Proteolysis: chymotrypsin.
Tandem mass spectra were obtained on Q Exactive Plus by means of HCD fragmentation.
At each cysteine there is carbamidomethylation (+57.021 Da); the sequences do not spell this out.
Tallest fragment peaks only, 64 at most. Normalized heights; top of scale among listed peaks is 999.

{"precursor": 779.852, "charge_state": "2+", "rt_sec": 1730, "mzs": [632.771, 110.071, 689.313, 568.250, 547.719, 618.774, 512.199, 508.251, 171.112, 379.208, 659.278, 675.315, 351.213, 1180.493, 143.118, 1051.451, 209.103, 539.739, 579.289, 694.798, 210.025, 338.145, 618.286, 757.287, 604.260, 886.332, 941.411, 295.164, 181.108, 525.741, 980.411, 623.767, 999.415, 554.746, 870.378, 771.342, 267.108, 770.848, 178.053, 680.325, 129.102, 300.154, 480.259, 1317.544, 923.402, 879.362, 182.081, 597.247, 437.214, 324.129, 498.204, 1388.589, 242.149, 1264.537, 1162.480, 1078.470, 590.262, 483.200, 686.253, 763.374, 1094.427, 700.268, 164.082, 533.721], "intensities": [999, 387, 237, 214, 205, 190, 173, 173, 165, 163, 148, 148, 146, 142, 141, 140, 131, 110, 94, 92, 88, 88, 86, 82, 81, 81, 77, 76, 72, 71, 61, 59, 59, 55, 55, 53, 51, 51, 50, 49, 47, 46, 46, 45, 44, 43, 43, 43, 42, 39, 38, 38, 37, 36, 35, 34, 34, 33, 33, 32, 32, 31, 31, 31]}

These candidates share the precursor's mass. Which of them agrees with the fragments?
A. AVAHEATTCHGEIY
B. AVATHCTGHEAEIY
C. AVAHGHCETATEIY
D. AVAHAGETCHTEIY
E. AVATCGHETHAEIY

AVAHEATTCHGEIY (A). Matched fragment ions of the b and y series: 23 for A, 13 for B, 14 for C, 15 for D and 12 for E.

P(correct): 99%
Assignments:
m/z 182.081: y1
m/z 295.164: y2
m/z 618.286: y5
m/z 879.362: y7
m/z 980.411: y8
m/z 1051.451: y9
m/z 1180.493: y10
m/z 1317.544: y11
m/z 659.278: y11++
m/z 1388.589: y12
m/z 694.798: y12++
m/z 171.112: b2
m/z 242.149: b3
m/z 379.208: b4
m/z 508.251: b5
m/z 579.289: b6
m/z 941.411: b9
m/z 1078.470: b10
m/z 539.739: b10++
m/z 568.250: b11++
m/z 1264.537: b12
m/z 632.771: b12++
m/z 689.313: b13++
m/z 1162.480: y10-H2O
m/z 763.374: b8-H2O
m/z 923.402: b9-H2O
m/z 623.767: b12-H2O++
m/z 143.118: a2
m/z 351.213: a4
m/z 480.259: a5
m/z 770.848: prec-H2O++
m/z 771.342: prec-NH3++
m/z 181.108: int AH-CO
m/z 209.103: int AH
m/z 267.108: int HE
m/z 300.154: int GEI
m/z 324.129: int HGE
m/z 338.145: int AHE
m/z 437.214: int VAHE
m/z 110.071: Imm-H